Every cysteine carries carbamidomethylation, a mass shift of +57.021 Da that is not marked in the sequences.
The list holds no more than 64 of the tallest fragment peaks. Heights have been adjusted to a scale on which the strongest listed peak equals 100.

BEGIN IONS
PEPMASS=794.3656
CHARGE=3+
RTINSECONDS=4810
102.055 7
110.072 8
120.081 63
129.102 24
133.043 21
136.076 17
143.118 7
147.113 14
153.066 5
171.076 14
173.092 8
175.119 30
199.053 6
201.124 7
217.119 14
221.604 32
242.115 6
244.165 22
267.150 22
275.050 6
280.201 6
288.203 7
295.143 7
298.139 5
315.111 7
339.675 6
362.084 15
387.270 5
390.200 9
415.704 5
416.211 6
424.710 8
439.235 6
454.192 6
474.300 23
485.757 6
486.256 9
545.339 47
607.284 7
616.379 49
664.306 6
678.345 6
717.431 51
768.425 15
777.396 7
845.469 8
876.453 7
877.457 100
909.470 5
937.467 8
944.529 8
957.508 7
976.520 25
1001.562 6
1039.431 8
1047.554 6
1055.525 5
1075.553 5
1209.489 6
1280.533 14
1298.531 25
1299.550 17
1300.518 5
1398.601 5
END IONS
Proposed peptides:
* (ac)-CMSPPISMAETSAVCTAASVIR - probable, 90%
Error: -6.1 ppm
Explained intensity: 41%
Protein: 2-hydroxyacyl-CoA lyase 1 (HACL1, Q9UJ83)
Location: 190-211
Precursor neutral mass: 2380.075 Da
Order not shown by the fragments: C1-S12
Identified fragments:
175.119 → y1
288.203 → y2
387.270 → y3
474.300 → y4
545.339 → y5
616.379 → y6
717.431 → y7
877.457 → y8
439.235 → y8^2
976.520 → y9
1047.554 → y10
102.055 → E immonium
133.043 → C(cam) immonium

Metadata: Sampled organism(s): Homo sapiens. Sample conditions: material: liver tissue; method: LC-MS/MS, Q Exactive HF. Protease: trypsin. Precursors were fragmented using HCD.